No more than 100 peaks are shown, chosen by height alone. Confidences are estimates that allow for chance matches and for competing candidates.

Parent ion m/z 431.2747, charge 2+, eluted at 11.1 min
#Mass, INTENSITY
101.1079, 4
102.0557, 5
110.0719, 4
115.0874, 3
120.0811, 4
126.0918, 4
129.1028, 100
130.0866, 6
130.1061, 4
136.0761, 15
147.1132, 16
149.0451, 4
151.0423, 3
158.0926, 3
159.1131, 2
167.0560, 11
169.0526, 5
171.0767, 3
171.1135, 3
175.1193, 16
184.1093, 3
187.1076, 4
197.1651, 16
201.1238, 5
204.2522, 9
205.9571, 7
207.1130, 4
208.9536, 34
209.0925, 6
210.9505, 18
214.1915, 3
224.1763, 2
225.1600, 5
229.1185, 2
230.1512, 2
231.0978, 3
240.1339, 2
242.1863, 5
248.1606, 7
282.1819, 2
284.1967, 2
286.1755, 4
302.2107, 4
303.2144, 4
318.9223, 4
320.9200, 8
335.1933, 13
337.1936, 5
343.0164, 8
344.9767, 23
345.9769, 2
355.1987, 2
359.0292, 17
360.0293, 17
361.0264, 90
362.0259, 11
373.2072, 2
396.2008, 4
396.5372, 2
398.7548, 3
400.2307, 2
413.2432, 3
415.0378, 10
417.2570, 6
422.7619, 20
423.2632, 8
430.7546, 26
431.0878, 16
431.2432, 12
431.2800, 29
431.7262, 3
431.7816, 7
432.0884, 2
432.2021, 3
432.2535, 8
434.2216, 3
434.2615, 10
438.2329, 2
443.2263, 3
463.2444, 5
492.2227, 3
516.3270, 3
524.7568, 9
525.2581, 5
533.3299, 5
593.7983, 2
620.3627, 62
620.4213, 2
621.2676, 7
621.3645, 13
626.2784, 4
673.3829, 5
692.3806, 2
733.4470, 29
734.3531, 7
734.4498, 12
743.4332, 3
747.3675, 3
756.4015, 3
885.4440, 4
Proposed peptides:
1) KISVVSTK (0.99)
PTMs: none; Precursor mass error: +2.0 ppm; Intensity explained: 35%; Bonds covered: 7 of 7; From protein: Isoform 4 of Apoptotic chromatin condensation inducer in the nucleus (ACIN1, Q9UKV3-5); Position in protein: 823-830; Residues the ladder does not order: none
Labelled peaks:
a1: 101.1079
y1-H2O: 129.1028
y1-NH3: 130.0866
y1-H2O M+1: 130.1061
y1: 147.1132
a2: 214.1915
b2-H2O: 224.1763
b2-NH3: 225.1600
y2-H2O: 230.1512
b2: 242.1863
y2: 248.1606
internal SVV: 286.1755
y3: 335.1933
internal SVVS: 373.2072
p-NH3^2: 422.7619
p-NH3^2 M+1: 423.2632
y4: 434.2615
y5: 533.3299
y6: 620.3627
y6 M+1: 621.3645
y7: 733.4470
y7 M+1: 734.4498

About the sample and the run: Origin (species): Homo sapiens. The sample: strain: NB4; material: cells; genotype: BirA* ligase only (control); extract: neutravidin pulldown of biotinylated proteins; method: BioID, label-free DDA, Q Exactive HF-X. Peptides were generated by digestion with trypsin. These are HCD spectra.